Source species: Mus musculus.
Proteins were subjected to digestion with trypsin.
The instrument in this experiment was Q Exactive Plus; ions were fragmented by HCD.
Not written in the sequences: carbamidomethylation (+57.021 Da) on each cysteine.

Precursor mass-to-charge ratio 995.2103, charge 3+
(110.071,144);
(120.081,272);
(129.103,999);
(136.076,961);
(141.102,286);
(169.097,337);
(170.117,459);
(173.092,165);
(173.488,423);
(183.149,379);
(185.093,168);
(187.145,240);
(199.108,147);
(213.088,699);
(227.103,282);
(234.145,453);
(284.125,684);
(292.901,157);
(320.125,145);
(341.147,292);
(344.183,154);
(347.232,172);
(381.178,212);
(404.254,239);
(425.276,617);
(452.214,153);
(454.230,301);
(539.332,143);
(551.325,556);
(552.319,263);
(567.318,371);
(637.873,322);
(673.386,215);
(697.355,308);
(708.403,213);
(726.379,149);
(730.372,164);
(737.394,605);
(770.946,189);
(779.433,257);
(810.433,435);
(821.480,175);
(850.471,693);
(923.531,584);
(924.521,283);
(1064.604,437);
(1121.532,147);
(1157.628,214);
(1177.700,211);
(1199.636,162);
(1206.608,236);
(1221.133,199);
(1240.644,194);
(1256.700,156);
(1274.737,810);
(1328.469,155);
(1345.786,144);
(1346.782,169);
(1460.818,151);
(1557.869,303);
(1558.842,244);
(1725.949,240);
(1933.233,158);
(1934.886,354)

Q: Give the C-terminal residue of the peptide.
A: Lysine (K)

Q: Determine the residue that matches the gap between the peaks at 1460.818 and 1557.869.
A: That is a gap of 97.051, so it matches proline (P) (residue mass 97.053).

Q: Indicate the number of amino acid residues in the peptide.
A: Residue count: 27.

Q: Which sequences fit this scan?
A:
  DLKPENLLYATPAPDAPLK[hydroxyisobutyryl]IADFGLSK (probable)

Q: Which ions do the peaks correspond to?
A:
120.081  immonium F
129.103  y1-18
136.076  immonium Y
141.102  internal-PA-28
169.097  internal-PA
173.092  internal-AT
185.093  internal-PD-28
199.108  internal-TP
213.088  internal-PD
227.103  internal-PE
234.145  y2
284.125  internal-APD
320.125  internal-DFG
341.147  internal-PEN
347.232  y3
381.178  internal-PAPD
404.254  y4
425.276  internal-PLK[hydroxyisobutyryl]
452.214  internal-PAPDA
454.230  internal-PENL
551.325  y5
567.318  internal-PENLL
637.873  y11^2
673.386  y12^2
697.355  b6
737.394  y7
779.433  y14^2
810.433  b7
850.471  y8
923.531  b8
1064.604  y9
1157.628  b10
1177.700  y10
1240.644  b11-18
1256.700  y11-18
1274.737  y11
1345.786  y12
1346.782  y12 isotope
1460.818  y13
1557.869  y14
1725.949  y16

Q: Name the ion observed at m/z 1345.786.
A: m/z 1345.786 = y12; the last 12 residues (APLKIADFGLSK), charge 1+.

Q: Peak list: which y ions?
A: y2, y3, y4, y5, y7, y8, y9, y10, y11, y12, y13, y14 and y16.

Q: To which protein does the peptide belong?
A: Calcium/calmodulin-dependent protein kinase type IV (Camk4, P08414), residues 160 to 186.

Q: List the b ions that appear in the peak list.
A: b6, b7, b8 and b10.